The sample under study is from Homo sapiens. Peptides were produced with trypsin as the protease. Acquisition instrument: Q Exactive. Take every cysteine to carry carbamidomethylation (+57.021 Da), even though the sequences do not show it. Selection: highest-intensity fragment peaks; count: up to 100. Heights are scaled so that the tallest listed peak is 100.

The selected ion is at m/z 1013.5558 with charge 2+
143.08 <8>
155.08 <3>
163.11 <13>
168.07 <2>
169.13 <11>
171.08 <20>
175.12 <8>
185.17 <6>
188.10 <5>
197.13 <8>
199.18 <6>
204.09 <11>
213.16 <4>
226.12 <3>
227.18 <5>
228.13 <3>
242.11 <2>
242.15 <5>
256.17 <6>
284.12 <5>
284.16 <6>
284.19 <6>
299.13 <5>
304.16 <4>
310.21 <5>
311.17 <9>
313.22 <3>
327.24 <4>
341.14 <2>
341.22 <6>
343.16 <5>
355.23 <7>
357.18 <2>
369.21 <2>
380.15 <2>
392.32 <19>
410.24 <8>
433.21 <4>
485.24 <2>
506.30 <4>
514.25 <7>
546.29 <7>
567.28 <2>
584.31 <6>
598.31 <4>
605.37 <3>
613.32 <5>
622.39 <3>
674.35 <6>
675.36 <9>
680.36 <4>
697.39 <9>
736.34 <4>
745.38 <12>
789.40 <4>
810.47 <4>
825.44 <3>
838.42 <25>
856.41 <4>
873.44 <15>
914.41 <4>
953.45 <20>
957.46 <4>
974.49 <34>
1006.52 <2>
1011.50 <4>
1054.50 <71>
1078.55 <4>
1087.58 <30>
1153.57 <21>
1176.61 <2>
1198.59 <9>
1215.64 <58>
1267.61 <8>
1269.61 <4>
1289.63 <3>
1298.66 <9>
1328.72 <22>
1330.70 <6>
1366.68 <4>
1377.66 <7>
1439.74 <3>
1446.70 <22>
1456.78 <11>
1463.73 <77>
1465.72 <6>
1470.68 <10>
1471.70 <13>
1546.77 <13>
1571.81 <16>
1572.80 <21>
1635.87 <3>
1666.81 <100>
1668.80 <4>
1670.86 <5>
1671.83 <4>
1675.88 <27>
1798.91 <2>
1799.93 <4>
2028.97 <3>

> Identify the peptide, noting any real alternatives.
#1 PPRVLPVNVTDYCQLVR: 0.90

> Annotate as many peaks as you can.
y1 175.12, int VLP 310.21, int PVN 311.17, int QLV 341.22, int TDY 380.15, int PVNV 410.24, y5 675.36, y6 838.42, y7 953.45, y8 1054.50, y9 1153.57, y10 1267.61, y11 1366.68, y12-NH3 1446.70, y12 1463.73, y14 1675.88
Probably mixed in: IIGAVDQIQLTQAQLEER, 2+, precursor 1013.05. Ions: b2 227.18, y2 304.16, b4 355.23, y3 433.21, y4 546.29, y5 674.35, b7 697.39, y6 745.38, b8 810.47, y7 873.44, y8 974.49, y9 1087.58, y10 1215.64, y11 1328.72, y12 1456.78, y13 1571.81, y14 1670.86